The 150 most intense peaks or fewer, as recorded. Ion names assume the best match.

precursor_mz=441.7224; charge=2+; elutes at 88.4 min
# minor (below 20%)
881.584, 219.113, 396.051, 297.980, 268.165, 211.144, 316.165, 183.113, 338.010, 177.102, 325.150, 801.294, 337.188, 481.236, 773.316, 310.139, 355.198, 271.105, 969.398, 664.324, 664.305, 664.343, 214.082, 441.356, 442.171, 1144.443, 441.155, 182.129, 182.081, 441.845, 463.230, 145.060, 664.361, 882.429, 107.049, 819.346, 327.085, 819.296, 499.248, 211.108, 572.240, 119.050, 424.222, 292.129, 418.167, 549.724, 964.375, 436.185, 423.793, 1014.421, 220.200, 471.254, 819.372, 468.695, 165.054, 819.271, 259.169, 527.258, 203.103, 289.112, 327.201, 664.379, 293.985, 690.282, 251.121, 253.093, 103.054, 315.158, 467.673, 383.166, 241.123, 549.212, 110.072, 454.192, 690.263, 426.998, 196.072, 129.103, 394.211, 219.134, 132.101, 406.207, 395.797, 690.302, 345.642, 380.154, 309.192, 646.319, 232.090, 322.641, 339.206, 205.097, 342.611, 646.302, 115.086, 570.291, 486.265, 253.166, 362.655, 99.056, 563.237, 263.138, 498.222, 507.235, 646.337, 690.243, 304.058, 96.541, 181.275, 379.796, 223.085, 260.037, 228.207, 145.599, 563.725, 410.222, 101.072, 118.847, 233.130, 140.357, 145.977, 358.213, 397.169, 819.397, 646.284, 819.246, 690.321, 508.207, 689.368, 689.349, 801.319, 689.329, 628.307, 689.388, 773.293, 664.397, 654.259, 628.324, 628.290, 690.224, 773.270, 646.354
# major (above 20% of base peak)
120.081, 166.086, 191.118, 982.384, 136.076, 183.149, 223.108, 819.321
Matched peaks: 166.09 [y1]; 223.11 [y2]; 310.14 [y3]; 397.17 [y4]; 454.19 [y5]; 664.32 [y7]; 219.11 [b2]; 316.17 [b3]; 205.10 [y2-18]; 292.13 [y3-18]; 436.19 [y5-18]; 646.32 [y7-18]; 191.12 [a2]; 882.43 [precursor]; 145.06 [internal-GS]; 183.15 [internal-PI-28]; 211.14 [internal-PI]; 214.08 [internal-GSS-18]; 232.09 [internal-GSS]; 268.17 [internal-PIG]; 289.11 [internal-GSSG]; 355.20 [internal-PIGS]; 358.21 [internal-FPI]; 499.25 [internal-PIGSSG]; 120.08 [imm. F]
Peptide call: AFPIGSSGF [0.99]
Mods: none; Formula: C42H59N9O12; Monoisotopic mass: 881.4283 Da; Explained intensity: 53%; Cleavages seen: 7 of 8; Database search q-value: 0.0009; Protein match: Nuclear pore complex protein Nup153 (NUP153, P49790); Neutral mass: 881.430 Da

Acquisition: The sample was taken from Homo sapiens. Sample conditions: extract: MHC class I immunoprecipitated peptides. No digest: the peptides were measured without adding a protease. Acquisition was done on orbitrap.